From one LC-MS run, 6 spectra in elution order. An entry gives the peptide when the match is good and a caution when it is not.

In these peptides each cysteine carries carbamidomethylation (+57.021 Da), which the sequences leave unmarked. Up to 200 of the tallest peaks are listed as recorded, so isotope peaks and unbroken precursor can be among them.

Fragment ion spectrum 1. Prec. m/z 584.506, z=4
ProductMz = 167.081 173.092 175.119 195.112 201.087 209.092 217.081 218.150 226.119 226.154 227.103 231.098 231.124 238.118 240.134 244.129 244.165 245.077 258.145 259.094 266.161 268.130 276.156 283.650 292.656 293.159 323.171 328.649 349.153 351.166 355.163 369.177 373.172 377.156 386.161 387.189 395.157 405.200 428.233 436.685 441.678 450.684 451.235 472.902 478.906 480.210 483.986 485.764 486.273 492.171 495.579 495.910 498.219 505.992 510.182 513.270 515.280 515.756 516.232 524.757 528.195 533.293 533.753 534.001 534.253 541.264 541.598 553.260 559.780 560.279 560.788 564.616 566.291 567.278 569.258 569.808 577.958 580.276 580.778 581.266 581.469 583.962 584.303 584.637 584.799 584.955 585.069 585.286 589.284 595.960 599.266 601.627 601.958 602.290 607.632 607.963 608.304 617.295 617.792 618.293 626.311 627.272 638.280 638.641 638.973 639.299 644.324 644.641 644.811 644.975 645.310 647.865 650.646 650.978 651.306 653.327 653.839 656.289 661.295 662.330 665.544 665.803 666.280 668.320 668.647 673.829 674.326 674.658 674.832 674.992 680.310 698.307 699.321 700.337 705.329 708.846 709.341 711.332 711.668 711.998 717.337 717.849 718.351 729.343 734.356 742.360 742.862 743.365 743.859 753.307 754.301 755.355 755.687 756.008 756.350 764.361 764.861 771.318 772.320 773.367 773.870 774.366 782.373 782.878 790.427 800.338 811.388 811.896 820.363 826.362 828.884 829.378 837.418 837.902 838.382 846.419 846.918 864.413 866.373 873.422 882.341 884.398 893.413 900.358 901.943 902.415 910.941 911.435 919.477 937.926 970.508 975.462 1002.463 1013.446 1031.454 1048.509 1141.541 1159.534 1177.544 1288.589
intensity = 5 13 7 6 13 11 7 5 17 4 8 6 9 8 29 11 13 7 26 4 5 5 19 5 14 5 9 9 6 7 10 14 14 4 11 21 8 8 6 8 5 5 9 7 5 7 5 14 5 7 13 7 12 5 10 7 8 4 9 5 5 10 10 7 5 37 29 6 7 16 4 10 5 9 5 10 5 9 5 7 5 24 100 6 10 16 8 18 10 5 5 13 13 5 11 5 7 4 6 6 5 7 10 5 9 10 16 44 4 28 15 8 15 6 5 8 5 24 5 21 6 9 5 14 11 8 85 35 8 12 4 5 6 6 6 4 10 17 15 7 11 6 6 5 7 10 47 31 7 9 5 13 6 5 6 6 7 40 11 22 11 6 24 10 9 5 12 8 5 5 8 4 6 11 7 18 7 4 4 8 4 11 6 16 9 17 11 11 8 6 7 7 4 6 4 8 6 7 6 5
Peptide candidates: {"GPDVEAYCLRCECKYEER as its M+1 isotope": "50%"}
Measured neutral mass: 2333.995 Da (M+1 peak)
What each peak is:
mz,ion
175.119,y_1
351.166,b_4-H2O
369.177,b_4
480.210,b_5-H2O
498.219,b_5
541.264,a_6
569.258,b_6
581.266,b_10^2
884.398,y_6

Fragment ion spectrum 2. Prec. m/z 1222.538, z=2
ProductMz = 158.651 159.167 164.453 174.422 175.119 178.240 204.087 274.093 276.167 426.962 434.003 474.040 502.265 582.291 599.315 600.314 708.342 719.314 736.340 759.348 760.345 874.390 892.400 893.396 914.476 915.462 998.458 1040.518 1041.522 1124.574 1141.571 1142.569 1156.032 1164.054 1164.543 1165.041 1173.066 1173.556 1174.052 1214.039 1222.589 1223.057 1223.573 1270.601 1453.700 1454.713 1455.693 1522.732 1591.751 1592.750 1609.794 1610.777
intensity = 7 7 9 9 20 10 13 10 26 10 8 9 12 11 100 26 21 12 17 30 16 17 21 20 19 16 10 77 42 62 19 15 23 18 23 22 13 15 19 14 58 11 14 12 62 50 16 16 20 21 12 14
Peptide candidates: {"SSPVNNHSS(ph)PSQTPALCPPETR as its M+1 isotope": "85%"}
Formula: C97H156N31O39PS
Bond coverage: 9 of 21
Measured neutral mass: 2443.061 Da (M+1 peak)
Residues whose order the peaks leave open: S1-H7, S8-S9, P10-Q12, P14-L16, P19-E20
What each peak is:
mz,ion
175.119,y_1
276.167,y_2
502.265,y_4
582.291,y_5-NH3
599.315,y_5
600.314,y_5+i
708.342,a_7
719.314,b_7-NH3
736.340,b_7
759.348,y_6
760.345,y_6+i
892.400,b_9-H3PO4
893.396,b_9-H3PO4+i
1040.518,y_9
1041.522,y_9+i
1141.571,y_10
1142.569,y_10+i
1453.700,y_13
1454.713,y_13+i
1522.732,y_14-H3PO4

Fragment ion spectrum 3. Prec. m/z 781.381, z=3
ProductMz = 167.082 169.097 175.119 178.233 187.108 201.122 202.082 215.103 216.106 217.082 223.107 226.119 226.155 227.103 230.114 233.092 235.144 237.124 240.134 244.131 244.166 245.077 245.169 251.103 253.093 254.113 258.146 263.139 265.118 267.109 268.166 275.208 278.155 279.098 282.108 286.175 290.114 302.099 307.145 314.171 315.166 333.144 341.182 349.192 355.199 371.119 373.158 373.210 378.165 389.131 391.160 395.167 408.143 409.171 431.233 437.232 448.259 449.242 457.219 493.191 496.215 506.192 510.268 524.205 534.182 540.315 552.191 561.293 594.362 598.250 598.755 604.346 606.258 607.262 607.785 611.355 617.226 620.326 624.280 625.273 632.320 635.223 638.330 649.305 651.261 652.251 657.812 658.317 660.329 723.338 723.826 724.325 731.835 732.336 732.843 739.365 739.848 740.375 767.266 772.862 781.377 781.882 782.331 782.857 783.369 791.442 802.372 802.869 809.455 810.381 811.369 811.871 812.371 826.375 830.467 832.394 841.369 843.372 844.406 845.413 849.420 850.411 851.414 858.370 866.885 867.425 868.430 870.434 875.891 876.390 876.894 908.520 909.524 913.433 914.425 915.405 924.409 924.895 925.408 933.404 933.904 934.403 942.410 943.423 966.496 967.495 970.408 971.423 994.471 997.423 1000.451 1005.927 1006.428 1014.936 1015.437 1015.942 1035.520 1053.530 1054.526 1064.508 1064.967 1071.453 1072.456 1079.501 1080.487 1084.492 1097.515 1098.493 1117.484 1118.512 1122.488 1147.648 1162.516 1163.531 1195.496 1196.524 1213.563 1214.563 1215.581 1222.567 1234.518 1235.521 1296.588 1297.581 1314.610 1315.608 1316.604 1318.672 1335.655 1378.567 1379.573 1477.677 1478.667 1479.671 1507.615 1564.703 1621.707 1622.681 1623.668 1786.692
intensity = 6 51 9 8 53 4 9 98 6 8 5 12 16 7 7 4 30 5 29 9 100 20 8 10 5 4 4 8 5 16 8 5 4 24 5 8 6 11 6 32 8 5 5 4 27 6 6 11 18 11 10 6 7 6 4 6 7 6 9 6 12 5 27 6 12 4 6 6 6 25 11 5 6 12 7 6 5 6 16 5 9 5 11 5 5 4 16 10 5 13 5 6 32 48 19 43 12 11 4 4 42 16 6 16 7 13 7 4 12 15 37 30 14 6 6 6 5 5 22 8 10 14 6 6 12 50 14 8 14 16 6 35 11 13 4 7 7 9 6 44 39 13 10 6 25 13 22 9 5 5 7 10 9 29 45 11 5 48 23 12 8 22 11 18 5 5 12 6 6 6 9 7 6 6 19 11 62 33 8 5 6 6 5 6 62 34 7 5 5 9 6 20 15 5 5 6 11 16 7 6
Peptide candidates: {"SNLKPAPTVPAAPSS(ph)PDATSEPK": "95%"}
Formula: C98H161N26O38P
Bond coverage: 12 of 22
Measured neutral mass: 2341.121 Da
Residues whose order the peaks leave open: S1-N2, K4-P5, P7-T8, P10-A12, P13-S15, P16-D17, T19-S20, P22-K23
What each peak is:
mz,ion
187.108,y_3^2
202.082,b_2
226.155,y_2-H2O
240.134,internal PAA
244.166,y_2
245.169,y_2+i
268.166,internal VPA
315.166,b_3
355.199,y_3-H2O
373.210,y_3
457.219,y_9-H3PO4^2
540.315,b_5
561.293,y_5
598.250,y_11^2
598.755,y_11^2+i
611.355,b_6
632.320,y_6
781.377,prec^3
791.442,b_8-H2O
809.455,b_8
844.406,y_8
845.413,y_8+i
908.520,b_9
909.524,b_9+i
913.433,y_9-H3PO4
1000.451,y_10-H3PO4
1097.515,y_11-H3PO4
1147.648,b_12
1195.496,y_11

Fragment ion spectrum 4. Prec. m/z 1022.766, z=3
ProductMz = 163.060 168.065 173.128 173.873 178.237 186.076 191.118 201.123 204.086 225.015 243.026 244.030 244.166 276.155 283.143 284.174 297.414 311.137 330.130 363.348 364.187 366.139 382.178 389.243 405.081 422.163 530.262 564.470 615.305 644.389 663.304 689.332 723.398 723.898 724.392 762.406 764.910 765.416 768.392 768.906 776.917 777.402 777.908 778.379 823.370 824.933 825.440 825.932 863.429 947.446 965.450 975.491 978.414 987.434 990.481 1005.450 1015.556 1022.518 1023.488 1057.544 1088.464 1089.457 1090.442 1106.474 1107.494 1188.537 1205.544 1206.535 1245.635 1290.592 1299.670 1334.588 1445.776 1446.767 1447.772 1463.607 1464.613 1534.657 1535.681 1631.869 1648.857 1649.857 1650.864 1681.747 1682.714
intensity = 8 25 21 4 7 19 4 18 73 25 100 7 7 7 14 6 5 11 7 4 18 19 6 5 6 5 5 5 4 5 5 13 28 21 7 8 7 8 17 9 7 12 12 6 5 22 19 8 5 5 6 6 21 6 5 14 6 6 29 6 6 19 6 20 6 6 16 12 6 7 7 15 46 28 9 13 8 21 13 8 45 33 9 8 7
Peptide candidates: {"KCGVCQKT(ph)VY(ph)FAEEVQCEGNSFHK as its M+1 isotope": "85%"}
Formula: C124H191N35O46P2S3
Bond coverage: 9 of 23
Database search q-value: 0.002
Measured neutral mass: 3065.276 Da (M+1 peak)
Residues whose order the peaks leave open: K1-Y10, C17-E18, G19-F22, H23-K24
What each peak is:
mz,ion
284.174,y_2
689.332,y_6
978.414,y_8
1088.464,y_9-H2O
1089.457,y_9-NH3
1106.474,y_9
1188.537,y_10-NH3
1205.544,y_10
1334.588,y_11
1463.607,y_12
1464.613,y_12+i
1534.657,y_13
1681.747,y_14

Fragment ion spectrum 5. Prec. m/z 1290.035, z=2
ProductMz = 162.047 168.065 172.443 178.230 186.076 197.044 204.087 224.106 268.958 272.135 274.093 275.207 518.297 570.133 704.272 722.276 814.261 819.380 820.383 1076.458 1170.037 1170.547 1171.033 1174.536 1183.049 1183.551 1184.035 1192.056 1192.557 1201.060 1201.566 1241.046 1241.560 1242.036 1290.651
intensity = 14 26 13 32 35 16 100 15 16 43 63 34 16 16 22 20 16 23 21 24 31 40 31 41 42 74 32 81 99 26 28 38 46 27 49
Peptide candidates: {"RDS(ph)LTS(ph)PEDELGAEVGDEAGDKK as its M+1 isotope": "30%", "RDSLT(ph)S(ph)PEDELGAEVGDEAGDKK as its M+1 isotope": "25%"}
Measured neutral mass: 2578.055 Da (M+1 peak)
What each peak is for the first candidate:
mz,ion
272.135,b_2
275.207,y_2
518.297,y_5
722.276,b_6-H3PO4
819.380,y_8
820.383,y_8+i

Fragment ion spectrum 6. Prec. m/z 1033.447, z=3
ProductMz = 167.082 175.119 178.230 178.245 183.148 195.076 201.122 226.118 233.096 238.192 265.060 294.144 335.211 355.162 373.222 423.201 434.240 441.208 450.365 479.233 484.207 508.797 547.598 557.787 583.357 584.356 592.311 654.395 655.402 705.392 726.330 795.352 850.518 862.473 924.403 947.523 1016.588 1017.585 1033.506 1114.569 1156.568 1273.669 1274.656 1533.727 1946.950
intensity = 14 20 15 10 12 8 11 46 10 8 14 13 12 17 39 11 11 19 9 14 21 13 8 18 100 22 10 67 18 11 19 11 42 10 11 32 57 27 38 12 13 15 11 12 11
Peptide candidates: {"EMAPQS(ph)QPQEELEMGSMPS(ph)PVAPLPTR as its M+1 isotope": "35%", "EMAPQSQPQEELEMGS(ph)MPS(ph)PVAPLPTR as its M+1 isotope": "25%"}
Measured neutral mass: 3097.319 Da (M+1 peak)
What each peak is for the first candidate:
mz,ion
175.119,y_1
226.118,internal PQ
233.096,a_2
265.060,internal PS(ph)
355.162,internal PQE
373.222,y_3
484.207,internal PQEE
508.797,y_10-H3PO4^2
557.787,y_10^2
583.357,y_5
584.356,y_5+i
654.395,y_6
655.402,y_6+i
726.330,internal PQEELE
850.518,y_8
1016.588,y_10-H3PO4
1017.585,y_10-H3PO4+i
1114.569,y_10

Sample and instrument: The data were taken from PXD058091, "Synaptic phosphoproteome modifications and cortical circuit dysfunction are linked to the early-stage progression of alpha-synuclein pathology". Source species: Mus musculus. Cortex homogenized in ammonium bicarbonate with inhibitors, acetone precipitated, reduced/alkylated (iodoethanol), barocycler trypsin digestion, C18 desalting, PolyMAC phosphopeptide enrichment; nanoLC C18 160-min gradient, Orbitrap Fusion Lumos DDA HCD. The sample: strain: C57; material: sensorimotor cortex homogenate; treatment: alpha-synuclein preformed fibrils; time: 3 months post-injection; extract: phosphopeptide enrichment (PolyMAC). Digestion of the proteins employed trypsin. Fragmentation was carried out by HCD, with Orbitrap Fusion Lumos as the instrument.